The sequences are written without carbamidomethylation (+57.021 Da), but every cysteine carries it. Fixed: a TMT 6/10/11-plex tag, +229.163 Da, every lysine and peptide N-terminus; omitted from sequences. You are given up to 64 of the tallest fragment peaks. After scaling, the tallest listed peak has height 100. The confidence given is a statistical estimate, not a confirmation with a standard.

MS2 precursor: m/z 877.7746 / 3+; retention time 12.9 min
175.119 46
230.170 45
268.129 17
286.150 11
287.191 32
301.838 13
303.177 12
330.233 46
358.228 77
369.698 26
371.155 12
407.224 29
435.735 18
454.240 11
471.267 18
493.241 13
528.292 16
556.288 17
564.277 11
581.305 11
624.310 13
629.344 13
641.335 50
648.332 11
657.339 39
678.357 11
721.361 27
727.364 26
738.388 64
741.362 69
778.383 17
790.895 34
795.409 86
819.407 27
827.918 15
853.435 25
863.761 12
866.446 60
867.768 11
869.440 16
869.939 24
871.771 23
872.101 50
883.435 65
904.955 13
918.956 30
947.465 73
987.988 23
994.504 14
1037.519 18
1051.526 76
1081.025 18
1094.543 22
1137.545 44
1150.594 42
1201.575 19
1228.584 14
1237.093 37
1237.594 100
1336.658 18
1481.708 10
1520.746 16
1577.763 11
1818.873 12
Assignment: GAP[+15.9949]GERGPSGPSGEVGQAGPP[+15.9949]GPAGAR, 65%
Matched peaks:
* 175.119 = y1
* 230.170 = intact tag
* 268.129 = internal-GPP[+15.9949]
* 286.150 = y3-NH3
* 287.191 = b1
* 303.177 = y3
* 330.233 = a2
* 358.228 = b2
* 369.698 = y8^2
* 371.155 = internal-AP[+15.9949]GE
* 407.224 = b6^2
* 435.735 = b7^2
* 454.240 = y5-NH3
* 471.267 = y5
* 493.241 = internal-PP[+15.9949]GPAG
* 528.292 = b4
* 556.288 = b10^2
* 624.310 = y7-NH3
* 629.344 = a5
* 641.335 = y7
* 648.332 = b12^2
* 657.339 = b5
* 721.361 = y8-NH3
* 738.388 = y8
* 741.362 = b14^2
* 778.383 = y9-NH3
* 790.895 = b15^2
* 795.409 = y9
* 819.407 = b16^2
* 853.435 = b7-NH3
* 866.446 = y10
* 871.771 = precursor-H2O^3
* 872.101 = precursor-NH3^3
* 883.435 = b17^2
* 918.956 = b18^2
* 947.465 = b19^2
* 987.988 = y22^2
* 994.504 = y11
* 1037.519 = b9-NH3
* 1051.526 = y12
* 1081.025 = b22^2
* 1094.543 = b10-NH3
* 1137.545 = y25^2
* 1150.594 = y13
* 1336.658 = y15
* 1481.708 = b14
* 1520.746 = y17
* 1577.763 = y18
* 1818.873 = y21

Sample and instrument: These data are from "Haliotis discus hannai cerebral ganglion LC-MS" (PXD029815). Species sampled: Haliotis discus hannai. Conditions of this sample: run type: fraction series; material: cerebral ganglion; time of day: 00:00 (group D) and 12:00 (group L) mixed in TMT set. Proteins were cut into peptides with trypsin. Measured on LTQ FT (HCD).